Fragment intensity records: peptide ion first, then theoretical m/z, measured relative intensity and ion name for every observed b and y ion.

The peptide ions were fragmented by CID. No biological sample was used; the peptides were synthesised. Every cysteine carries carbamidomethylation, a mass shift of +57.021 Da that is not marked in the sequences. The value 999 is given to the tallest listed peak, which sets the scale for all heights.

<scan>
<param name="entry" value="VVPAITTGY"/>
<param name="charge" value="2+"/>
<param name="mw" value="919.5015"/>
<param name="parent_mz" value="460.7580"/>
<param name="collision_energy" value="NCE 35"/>
<moz>182.081 199.144 239.103 296.197 340.150 367.234 441.198 480.318 554.282 581.366 625.319 682.413 722.372 739.435</moz>
<relInt>93 30 34 6 49 27 882 999 15 68 10 26 71 107</relInt>
<ion>"y1" "b2" "y2" "b3" "y3" "b4" "y4" "b5" "y5" "b6" "y6" "b7" "y7" "b8"</ion>
</scan>

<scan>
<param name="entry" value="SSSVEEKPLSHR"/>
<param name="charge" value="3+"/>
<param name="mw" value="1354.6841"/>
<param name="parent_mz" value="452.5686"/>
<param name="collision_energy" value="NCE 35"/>
<moz>175.071 175.119 200.109 256.651 262.103 305.177 312.178 361.172 369.224 374.180 399.210 422.706 433.746 479.248 490.214 498.267 512.294 522.764 547.801 591.293 591.317 609.347 619.257 634.833 737.442 747.352 844.405 866.484 957.489 995.527 1044.521 1094.595</moz>
<relInt>109 109 3 1 9 111 9 16 73 14 50 4 146 4 26 498 18 2 233 999 999 73 22 118 4 15 1 3 1 1 1 1</relInt>
<ion>"b2" "y1" "y3^2+" "y4^2+" "b3" "y5^2+" "y2" "b4" "y6^2+" "b7^2+" "y3" "b8^2+" "y7^2+" "b9^2+" "b5" "y8^2+" "y4" "b10^2+" "y9^2+" "b11^2+" "y10^2+" "y5" "b6" "y11^2+" "y6" "b7" "b8" "y7" "b9" "y8" "b10" "y9"</ion>
</scan>

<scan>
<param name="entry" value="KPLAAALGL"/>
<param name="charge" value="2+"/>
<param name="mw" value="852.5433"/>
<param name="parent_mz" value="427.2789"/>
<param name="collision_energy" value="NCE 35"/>
<moz>132.102 189.123 226.155 276.679 302.207 333.221 339.239 361.732 373.245 410.276 444.282 481.313 515.319 552.350 628.403 665.434 722.456 725.456</moz>
<relInt>86 491 42 2 164 25 78 113 108 160 82 190 41 298 29 999 449 5</relInt>
<ion>"y1" "y2" "b2" "b6^2+" "y3" "b7^2+" "b3" "b8^2+" "y4" "b4" "y5" "b5" "y6" "b6" "y7" "b7" "b8" "y8"</ion>
</scan>

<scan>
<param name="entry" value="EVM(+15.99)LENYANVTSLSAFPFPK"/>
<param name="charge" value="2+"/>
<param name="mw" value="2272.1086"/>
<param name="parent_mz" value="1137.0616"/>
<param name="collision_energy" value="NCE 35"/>
<moz>376.154 391.234 488.287 489.238 547.798 597.332 618.280 635.355 654.353 689.872 706.392 732.323 771.404 793.424 828.425 892.946 895.387 906.508 949.488 966.424 993.540 1072.540 1080.467 1094.588 1179.535 1193.656 1280.583 1307.699 1367.615 1378.737 1480.699 1541.800 1567.731 1638.768 1655.843 1784.885 1785.836 1897.969</moz>
<relInt>31 12 448 117 32 61 52 278 9 27 115 122 49 459 79 85 147 166 220 201 264 946 137 999 196 155 90 376 153 349 217 178 48 120 250 58 332 24</relInt>
<ion>"b3" "y3" "y4" "b4" "y10^2+" "y11^2+" "b5" "y5" "y12^2+" "y13^2+" "y6" "b6" "y14^2+" "y7" "y15^2+" "y16^2+" "b7" "y8" "y17^2+" "b8" "y9" "y19^2+" "b9" "y10" "b10" "y11" "b11" "y12" "b12" "y13" "b13" "y14" "b14" "b15" "y15" "y16" "b16" "y17"</ion>
</scan>

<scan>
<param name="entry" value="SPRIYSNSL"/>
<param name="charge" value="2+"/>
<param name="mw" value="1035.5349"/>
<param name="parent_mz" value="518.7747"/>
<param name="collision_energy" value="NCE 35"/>
<moz>185.092 219.134 309.174 333.177 341.193 352.690 409.711 420.209 426.732 453.227 454.277 475.259 583.272 617.341 696.356 704.373 818.416 852.457 905.448 949.510</moz>
<relInt>9 199 1 41 72 12 39 161 60 999 170 24 84 465 49 162 417 12 259 1</relInt>
<ion>"b2" "y2" "b5^2+" "y3" "b3" "b6^2+" "b7^2+" "y4" "y7^2+" "b8^2+" "b4" "y8^2+" "y5" "b5" "y6" "b6" "b7" "y7" "b8" "y8"</ion>
</scan>

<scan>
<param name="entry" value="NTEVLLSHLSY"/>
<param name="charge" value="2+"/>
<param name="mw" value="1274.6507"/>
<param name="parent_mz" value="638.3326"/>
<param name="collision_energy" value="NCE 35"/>
<moz>182.081 216.098 269.113 345.140 360.190 382.197 444.209 447.738 466.266 504.280 519.256 530.787 547.796 557.293 581.311 606.288 670.377 719.372 757.409 832.456 894.468 931.525 1007.552 1060.567 1094.584 1161.615</moz>
<relInt>52 49 156 35 3 47 70 66 6 121 107 28 999 97 47 208 89 120 56 121 178 67 315 51 597 3</relInt>
<ion>"y1" "b2" "y2" "b3" "y6^2+" "y3" "b4" "b8^2+" "y8^2+" "b9^2+" "y4" "y9^2+" "b10^2+" "b5" "y10^2+" "y5" "b6" "y6" "b7" "y7" "b8" "y8" "b9" "y9" "b10" "y10"</ion>
</scan>